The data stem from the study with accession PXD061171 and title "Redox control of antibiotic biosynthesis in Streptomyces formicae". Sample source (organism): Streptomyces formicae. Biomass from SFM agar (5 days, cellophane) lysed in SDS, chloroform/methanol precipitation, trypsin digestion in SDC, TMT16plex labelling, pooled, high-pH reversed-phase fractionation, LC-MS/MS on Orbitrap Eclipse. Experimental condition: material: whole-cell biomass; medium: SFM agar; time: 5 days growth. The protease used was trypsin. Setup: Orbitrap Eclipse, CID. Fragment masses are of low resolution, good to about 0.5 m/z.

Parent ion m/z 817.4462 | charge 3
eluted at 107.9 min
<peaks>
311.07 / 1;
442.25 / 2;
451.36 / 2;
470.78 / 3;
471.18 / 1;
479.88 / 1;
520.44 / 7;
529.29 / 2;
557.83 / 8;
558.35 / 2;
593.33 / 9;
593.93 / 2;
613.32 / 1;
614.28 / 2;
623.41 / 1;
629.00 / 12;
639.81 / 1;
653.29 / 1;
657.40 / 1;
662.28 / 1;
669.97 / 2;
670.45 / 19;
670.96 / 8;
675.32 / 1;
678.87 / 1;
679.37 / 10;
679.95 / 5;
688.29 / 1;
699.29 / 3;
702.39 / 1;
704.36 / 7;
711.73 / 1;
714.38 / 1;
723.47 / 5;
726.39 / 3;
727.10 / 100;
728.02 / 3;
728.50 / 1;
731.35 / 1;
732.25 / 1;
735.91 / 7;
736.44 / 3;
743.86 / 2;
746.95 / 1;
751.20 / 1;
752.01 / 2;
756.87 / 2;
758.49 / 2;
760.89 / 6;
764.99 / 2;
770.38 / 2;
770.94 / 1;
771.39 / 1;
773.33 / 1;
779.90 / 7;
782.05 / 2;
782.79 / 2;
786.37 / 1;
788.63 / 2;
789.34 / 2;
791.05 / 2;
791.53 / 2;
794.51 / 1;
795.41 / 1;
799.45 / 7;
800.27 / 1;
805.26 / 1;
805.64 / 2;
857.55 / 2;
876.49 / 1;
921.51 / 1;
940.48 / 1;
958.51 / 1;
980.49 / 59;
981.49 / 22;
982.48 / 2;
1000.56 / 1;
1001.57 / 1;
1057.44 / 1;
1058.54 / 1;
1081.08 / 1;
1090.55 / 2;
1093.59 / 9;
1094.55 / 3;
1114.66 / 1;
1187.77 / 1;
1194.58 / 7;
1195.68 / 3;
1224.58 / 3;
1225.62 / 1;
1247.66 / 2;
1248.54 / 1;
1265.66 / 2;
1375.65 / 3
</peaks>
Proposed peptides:
1) [+304.2071]-LGPDAVTVGAATLPLADFFDR (0.99)
Calculated monoisotopic mass: 2449.3178 Da
Precursor mass error: -0.4 ppm
Matched intensity: 62%
Bond coverage: 6 of 20
Protein match: ROK family transcriptional regulator (KY5_7812, A0A291QLW4)
Residues: 396-416
Organism: Streptomyces formicae
Peak assignments:
593.33: b10(2+)
629.00: b11(2+)
670.45: b12-18(2+)
679.37: b12(2+)
699.29: y5
727.10: b13-18(2+)
735.91: b13(2+)
857.55: b6
980.49: y8
981.49: y8+i
1093.59: y9
1094.55: y9+i
1194.58: y10
1195.68: y10+i
1375.65: y13-18